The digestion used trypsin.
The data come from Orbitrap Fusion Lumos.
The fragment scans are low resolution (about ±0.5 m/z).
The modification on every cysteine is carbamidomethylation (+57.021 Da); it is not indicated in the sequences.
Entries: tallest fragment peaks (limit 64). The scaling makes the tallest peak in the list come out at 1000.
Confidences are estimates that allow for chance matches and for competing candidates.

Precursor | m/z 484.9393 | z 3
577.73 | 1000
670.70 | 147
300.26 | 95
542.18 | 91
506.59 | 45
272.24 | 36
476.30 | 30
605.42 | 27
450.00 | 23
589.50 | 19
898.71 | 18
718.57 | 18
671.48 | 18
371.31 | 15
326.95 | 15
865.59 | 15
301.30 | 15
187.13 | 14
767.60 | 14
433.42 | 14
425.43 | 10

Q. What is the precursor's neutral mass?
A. The m/z less the proton mass (1.00728), all multiplied by 3, is 1451.796 Da.

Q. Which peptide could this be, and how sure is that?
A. LWAAIMDAHLLAK (firm)

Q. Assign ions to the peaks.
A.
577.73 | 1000 y11^2
670.70 | 147 y12^2
300.26 | 95 b2
542.18 | 91 y10^2
506.59 | 45 y9^2
272.24 | 36 a2
476.30 | 30 ?
605.42 | 27 ?
450.00 | 23 y8^2
589.50 | 19 ?
898.71 | 18 ?
718.57 | 18 ?
671.48 | 18 ?
371.31 | 15 ?
326.95 | 15 ?
865.59 | 15 ?
301.30 | 15 ?
187.13 | 14 ?
767.60 | 14 y7
433.42 | 14 ?
425.43 | 10 ?

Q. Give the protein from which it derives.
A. Bet v I/Major latex protein domain-containing protein (SELMODRAFT_437706, D8QP07), residues 19 to 31 (other genes whose proteins hold it: 1).

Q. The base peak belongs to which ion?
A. The ion observed at m/z 577.73 is y11^2. It represents the last 11 residues (AAIMDAHLLAK), charge 2+.

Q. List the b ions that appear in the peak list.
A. b2.